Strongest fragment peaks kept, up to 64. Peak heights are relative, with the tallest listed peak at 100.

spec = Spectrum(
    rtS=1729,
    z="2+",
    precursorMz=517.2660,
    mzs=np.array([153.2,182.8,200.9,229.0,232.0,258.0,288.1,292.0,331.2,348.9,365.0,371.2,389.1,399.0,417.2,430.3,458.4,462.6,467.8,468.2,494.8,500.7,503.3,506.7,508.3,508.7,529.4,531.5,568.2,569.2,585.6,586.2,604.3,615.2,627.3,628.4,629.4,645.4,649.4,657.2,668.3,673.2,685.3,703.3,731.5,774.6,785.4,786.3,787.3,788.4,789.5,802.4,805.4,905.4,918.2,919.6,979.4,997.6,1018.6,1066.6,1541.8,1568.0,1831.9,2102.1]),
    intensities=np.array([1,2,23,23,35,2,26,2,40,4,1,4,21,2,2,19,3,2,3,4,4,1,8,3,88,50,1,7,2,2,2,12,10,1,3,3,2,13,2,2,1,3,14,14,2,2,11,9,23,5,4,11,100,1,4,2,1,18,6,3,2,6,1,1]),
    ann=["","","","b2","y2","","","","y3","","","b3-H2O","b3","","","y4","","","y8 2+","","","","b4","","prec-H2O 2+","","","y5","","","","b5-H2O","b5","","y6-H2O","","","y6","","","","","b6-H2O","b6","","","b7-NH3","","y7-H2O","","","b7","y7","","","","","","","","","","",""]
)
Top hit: VEC(+57.02)NTVVGR - 99%
Chemical formula: C41H72N14O15S; Theoretical neutral mass: 1032.5022 Da; Matched intensity: 67%; Backbone bonds with an ion: 7 of 8; From protein: Glutamate synthase (NADPH), homotetrameric (dnm_073720, A0A975BU42); Residues: 213-221; Observed mass: 1032.517 Da; Residues whose order the peaks leave open: G8-R9

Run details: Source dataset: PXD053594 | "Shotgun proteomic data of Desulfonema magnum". Derived from Desulfonema magnum str. Montpellier. Conditions of this sample: material: cells; medium: 4-hydroxybenzoate; extract: whole-cell lysate, in-solution tryptic digest (shotgun). The protease here was trypsin. Which instrument? Bruker Daltonics amaZon series. MS2 resolution: low (0.5 m/z tolerance).